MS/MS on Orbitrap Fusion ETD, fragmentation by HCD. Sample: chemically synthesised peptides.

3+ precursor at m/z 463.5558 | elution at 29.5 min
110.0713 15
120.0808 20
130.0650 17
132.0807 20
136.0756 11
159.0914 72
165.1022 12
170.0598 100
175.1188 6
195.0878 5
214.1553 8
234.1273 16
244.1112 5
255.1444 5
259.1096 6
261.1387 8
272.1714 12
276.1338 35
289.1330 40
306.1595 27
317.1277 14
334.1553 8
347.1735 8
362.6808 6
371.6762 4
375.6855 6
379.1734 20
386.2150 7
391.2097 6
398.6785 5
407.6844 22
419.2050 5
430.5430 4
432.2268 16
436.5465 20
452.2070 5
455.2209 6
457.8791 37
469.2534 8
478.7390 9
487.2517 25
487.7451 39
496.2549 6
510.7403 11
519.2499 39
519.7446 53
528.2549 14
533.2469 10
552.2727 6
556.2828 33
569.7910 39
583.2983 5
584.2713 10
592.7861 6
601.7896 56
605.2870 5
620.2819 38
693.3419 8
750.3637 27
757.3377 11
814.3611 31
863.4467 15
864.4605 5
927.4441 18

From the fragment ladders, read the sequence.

Neutral precursor mass: 1387.646 Da, from m/z 463.5558 at charge 3+.

y series | from C-terminus | start H2O + H+ (19.018):
y1 175.1188: +156.1010 = R
y2 272.1714: +97.0526 = P
y3 386.2150: +114.0436 = N
y4 533.2469: +147.0319 = M(+15.99)
y5 620.2819: +87.0350 = S
y6 757.3377: +137.0558 = H
y7 814.3611: +57.0234 = G
y8 927.4441: +113.0830 = L/I
Final y -> MH+: 461.21 = a stretch that the mass alone does not identify

These singly charged ions give only part of the sequence: <461.21>LGHSM(ox)NPR. Each L may be isoleucine.

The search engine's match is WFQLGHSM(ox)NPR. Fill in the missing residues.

461.21 = WFQ (calculated 461.206)
Calculated mass 1387.646 Da; observed 1387.646 Da.

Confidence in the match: 99%
Peak labels:
* 110.0713 = immonium H
* 120.0808 = immonium F
* 159.0914 = immonium W
* 175.1188 = y1
* 195.0878 = internal GH
* 255.1444 = y2-NH3
* 272.1714 = y2
* 276.1338 = internal FQ
* 306.1595 = a2
* 334.1553 = b2
* 347.1735 = y6-CH4SO++
* 375.6855 = y7-CH4SO++
* 379.1734 = y6++
* 386.2150 = y3
* 398.6785 = y7-H2O++
* 407.6844 = y7++
* 455.2209 = y8-H2O++
* 457.8791 = prec-NH3+++
* 469.2534 = y4-CH4SO
* 496.2549 = y9-CH4SO++
* 519.2499 = y9-H2O++
* 519.7446 = y9-NH3++
* 528.2549 = y9++
* 533.2469 = y4
* 556.2828 = y5-CH4SO
* 569.7910 = y10-CH4SO++
* 592.7861 = y10-H2O++
* 601.7896 = y10++
* 620.2819 = y5
* 693.3419 = y6-CH4SO
* 750.3637 = y7-CH4SO
* 757.3377 = y6
* 814.3611 = y7
* 863.4467 = y8-CH4SO
* 864.4605 = y8-CH4SO isotope
* 927.4441 = y8